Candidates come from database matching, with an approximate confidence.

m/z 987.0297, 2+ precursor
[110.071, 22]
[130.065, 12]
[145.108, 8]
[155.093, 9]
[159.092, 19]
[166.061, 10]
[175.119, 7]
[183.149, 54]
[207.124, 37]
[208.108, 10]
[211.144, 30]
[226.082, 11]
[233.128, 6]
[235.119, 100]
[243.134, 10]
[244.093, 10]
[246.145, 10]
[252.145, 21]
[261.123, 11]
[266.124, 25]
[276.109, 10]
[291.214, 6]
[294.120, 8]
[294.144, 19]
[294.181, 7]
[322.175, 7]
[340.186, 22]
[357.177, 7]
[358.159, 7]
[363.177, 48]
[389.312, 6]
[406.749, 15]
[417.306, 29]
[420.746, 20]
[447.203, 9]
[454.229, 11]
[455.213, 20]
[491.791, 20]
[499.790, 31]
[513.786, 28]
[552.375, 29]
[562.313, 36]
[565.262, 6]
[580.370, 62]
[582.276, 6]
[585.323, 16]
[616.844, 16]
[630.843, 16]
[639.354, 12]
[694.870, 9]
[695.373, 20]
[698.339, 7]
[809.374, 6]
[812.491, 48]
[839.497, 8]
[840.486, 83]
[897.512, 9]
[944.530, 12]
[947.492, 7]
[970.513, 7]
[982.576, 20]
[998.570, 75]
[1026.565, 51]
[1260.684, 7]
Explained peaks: 246.145 y2 +NL; 585.323 y5 +PIE; 947.492 y8 +PHQ; 417.306 b1 +[iTRAQ4plex]-K[iTRAQ4plex]; 580.370 b2 +Y; 840.486 b4 +PY; 1026.565 b5 +W; 562.313 b6^2 +P; 1260.684 b7 +H; 630.843 b7^2; 694.870 b8^2 +Q; 357.177 y3-H2O; 358.159 y3-NH3; 695.373 y6-H2O; 389.312 a1; 552.375 a2; 812.491 a4; 998.570 a5; 322.175 internal PIE-H2O; 340.186 internal PIE; 363.177 internal PHQ; 447.203 internal PYW; 454.229 internal PIEN; 809.374 internal PYWPHQ; 110.071 immonium H; 159.092 immonium W; 145.108 intact tag
Proposed peptide: [iTRAQ4plex]-K[iTRAQ4plex]YPYWPHQPIENL
P(correct): 0.99
Modifications: an iTRAQ 4-plex tag on the N-terminus and an iTRAQ 4-plex tag on K1; Calculated monoisotopic mass: 1972.0451 Da; Error: -0.1 ppm; Share of listed intensity explained: 51%; Bonds covered: 8 of 12; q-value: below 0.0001; Protein's organism: Mus musculus

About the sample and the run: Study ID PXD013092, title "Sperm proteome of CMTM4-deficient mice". Source species: Mus musculus. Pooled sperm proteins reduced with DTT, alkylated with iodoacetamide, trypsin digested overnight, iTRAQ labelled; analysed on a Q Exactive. The sample was digested using trypsin. Run on Q Exactive.